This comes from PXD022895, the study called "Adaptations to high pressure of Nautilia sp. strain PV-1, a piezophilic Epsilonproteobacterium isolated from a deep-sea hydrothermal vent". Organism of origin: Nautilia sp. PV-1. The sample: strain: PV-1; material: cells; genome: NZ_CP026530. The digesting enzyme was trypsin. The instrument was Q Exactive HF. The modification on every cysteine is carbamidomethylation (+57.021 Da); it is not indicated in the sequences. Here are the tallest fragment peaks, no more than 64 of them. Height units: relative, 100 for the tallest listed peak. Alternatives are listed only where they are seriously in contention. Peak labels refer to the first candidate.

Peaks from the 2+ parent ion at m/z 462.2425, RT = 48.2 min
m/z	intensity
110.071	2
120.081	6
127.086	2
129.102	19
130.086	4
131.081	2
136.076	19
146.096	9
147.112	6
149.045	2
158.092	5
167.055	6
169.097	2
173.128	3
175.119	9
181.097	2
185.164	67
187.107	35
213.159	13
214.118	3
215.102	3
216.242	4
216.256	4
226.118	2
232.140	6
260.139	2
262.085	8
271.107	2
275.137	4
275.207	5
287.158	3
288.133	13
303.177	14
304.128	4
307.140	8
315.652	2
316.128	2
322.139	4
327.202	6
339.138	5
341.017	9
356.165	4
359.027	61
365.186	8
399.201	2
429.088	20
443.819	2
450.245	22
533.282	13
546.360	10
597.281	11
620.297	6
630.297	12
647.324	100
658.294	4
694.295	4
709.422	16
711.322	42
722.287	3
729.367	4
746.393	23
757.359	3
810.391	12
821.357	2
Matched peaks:
175.119: y1
232.140: y2
303.177: y3
450.245: y4
597.281: y5
711.322: y6
356.165: y6²⁺
810.391: y7
213.159: b2
327.202: b3
158.092: y1-NH3
533.282: y5-CH4SO
647.324: y6-CH4SO
694.295: y6-NH3
746.393: y7-CH4SO
185.164: a2
120.081: Imm-F
Peptide call: IVNM[Oxidation]FAGR (confidence 99%)
PTMs: oxidation on M4 | Molecular formula: C40H66N12O11S | Monoisotopic mass: 922.4695 Da | Precursor mass error: +1.1 ppm | Intensity explained: 50% | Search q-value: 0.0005 | Protein: Acetolactate synthase small subunit (ilvN, B9L9A5) | Protein positions: 19-26 | Order taken from the database: none